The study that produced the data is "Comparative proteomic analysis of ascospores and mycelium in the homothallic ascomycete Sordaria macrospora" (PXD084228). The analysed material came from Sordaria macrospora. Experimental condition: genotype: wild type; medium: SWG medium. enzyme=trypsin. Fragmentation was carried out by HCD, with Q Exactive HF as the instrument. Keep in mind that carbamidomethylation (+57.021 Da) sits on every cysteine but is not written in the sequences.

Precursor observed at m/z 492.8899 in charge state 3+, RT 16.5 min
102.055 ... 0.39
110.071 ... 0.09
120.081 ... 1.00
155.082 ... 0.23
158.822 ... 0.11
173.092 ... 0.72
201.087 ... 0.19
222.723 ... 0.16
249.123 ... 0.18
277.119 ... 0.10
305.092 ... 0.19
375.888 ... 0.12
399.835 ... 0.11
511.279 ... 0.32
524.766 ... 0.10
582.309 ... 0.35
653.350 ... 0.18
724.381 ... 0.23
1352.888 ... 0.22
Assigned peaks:
y4: 511.279
y5: 582.309
y6: 653.350
y7: 724.381
b2: 201.087
a2: 173.092
EF-28 internal: 249.123
EF internal: 277.119
imm(E): 102.055
imm(H): 110.071
imm(F): 120.081
Suggested sequence: AEFEEM[Oxidation]AAAHAQR 0.90
PTMs: oxidation on M6
Molecular formula: C61H93N19O22S
Calculated mass: 1475.6463 Da
Explained intensity: 75%
Protein's organism: Sordaria macrospora
Neutral mass: 1475.648 Da